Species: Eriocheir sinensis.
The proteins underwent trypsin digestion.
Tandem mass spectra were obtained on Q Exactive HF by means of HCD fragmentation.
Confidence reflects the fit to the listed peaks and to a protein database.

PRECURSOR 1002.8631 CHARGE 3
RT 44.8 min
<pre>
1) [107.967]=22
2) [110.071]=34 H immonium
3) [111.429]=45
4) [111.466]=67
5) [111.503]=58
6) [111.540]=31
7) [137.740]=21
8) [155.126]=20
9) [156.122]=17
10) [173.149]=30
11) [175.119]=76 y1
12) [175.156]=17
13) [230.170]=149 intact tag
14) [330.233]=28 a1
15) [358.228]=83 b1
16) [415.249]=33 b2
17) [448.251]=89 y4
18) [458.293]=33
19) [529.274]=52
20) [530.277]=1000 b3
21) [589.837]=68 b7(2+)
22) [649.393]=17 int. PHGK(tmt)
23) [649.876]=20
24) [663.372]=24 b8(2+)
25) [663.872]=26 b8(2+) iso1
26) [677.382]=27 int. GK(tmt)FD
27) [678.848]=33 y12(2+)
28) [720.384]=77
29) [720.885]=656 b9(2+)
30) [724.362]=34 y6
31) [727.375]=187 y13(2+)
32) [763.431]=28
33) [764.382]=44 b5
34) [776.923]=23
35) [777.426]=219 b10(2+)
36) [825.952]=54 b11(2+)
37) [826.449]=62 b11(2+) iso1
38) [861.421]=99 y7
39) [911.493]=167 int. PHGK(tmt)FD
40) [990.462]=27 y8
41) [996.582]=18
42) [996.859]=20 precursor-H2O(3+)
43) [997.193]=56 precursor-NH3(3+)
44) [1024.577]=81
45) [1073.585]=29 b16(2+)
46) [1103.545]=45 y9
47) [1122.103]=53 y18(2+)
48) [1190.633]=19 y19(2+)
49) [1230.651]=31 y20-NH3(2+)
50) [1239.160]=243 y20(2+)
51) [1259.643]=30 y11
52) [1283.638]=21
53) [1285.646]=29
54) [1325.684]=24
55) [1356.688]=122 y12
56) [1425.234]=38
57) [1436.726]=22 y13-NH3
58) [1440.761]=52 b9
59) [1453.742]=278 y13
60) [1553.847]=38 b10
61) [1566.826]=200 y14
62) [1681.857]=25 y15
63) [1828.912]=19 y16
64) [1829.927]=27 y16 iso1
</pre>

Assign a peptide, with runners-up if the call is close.
(tmt)-QGDPHGK(tmt)FDLPPGVLEHFETATR
Match confidence: 0.99

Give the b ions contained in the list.
b1, b2, b3, b5, b7, b8, b9, b10, b11 and b16.

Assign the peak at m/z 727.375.
The peak at m/z 727.375 is y13(2+): the last 13 residues (PPGVLEHFETATR), charge 2+.

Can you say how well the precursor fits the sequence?
Compared with the calculated m/z (1002.8661), the error amounts to -3.0 ppm.

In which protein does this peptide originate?
Hemocyanin subunit 6 (K4EJG5), residues 389 to 411.